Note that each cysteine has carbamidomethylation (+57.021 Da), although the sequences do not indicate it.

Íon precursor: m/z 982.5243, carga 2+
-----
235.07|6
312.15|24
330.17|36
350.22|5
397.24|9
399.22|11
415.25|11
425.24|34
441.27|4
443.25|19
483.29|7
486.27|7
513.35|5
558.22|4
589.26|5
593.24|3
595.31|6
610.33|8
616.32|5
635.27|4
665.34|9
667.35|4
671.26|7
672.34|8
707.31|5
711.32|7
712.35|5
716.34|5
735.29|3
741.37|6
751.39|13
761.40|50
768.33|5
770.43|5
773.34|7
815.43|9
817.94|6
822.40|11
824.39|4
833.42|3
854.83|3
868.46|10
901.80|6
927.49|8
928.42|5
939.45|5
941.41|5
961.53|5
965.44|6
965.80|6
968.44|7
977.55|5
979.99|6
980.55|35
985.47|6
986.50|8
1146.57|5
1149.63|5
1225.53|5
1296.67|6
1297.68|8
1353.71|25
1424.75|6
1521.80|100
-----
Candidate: VETLPAGFLTIASGLMDTK
Probability correct: 0.90
Close rivals: nothing close
Modified residues: none
Chemical formula: C88H146N20O28S
Monoisotopic mass: 1963.0336 Da
Mass error: +0.2 ppm
Explained intensity: 55%
Bonds covered: 8 of 18
Observed mass: 1963.034 Da
Fragment ions:
822.40 → y8
1149.63 → y11
1296.67 → y12
1353.71 → y13
1424.75 → y14
1521.80 → y15
761.40 → y15++
817.94 → y16++
868.46 → y17++
330.17 → b3
443.25 → b4
815.43 → b8
312.15 → b3-H2O
425.24 → b4-H2O
415.25 → a4
486.27 → internal-PAGFL
1297.68 → y12 isotope

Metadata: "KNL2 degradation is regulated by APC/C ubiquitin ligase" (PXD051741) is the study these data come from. The sample material stems from Arabidopsis thaliana. Sample conditions: extract: IgG bead affinity purification, in-gel tryptic digest. The protease used was trypsin. Acquisition instrument: maXis.